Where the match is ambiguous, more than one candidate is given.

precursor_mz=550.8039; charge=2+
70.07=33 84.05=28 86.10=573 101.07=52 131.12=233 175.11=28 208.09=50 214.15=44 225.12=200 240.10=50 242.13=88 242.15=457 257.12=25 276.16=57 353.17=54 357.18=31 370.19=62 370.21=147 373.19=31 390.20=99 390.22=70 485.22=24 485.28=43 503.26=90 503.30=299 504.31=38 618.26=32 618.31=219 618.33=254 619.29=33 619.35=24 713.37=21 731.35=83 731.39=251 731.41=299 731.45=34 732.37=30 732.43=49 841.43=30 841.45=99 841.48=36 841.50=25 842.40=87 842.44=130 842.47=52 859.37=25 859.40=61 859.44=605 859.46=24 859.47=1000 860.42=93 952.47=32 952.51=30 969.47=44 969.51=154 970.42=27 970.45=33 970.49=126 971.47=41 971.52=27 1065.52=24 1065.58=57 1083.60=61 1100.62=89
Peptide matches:
1) LQQLDLNTR (high)
Precursor mass error: -4.8 ppm; Backbone bonds with an ion: 6 of 8; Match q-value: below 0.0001; Protein match: 5-formyltetrahydrofolate cyclo-ligase (Lreu_1209, A5VKU2); Precursor neutral mass: 1099.593 Da
Marked peaks: 86.10 immonium L/I | 242.15 b2 | 731.41 y6 | 503.30 y4 | 618.33 y5 | 225.12 b2-NH3 | 969.51 y8-H2O | 370.21 b3 | 842.44 y7-NH3 | 970.49 y8-NH3 | 841.45 y7-H2O | 1100.62 prec | 390.22 y3 | 276.16 y2 | 353.17 b3-NH3 | 101.07 immonium Q | 214.15 a2 | 485.28 y4-H2O | 373.19 y3-NH3 | 357.18 internal QLD | 84.05 immonium Q-NH3 | 257.12 internal QQ | 859.46 y7

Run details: Sample conditions: organism: Lactobacillus reuteri; strain: ATCC 23272; material: cell pellet; time: 60 h growth; medium: MRS broth, anaerobic. The digestion used trypsin. Instrument = TripleTOF 5600.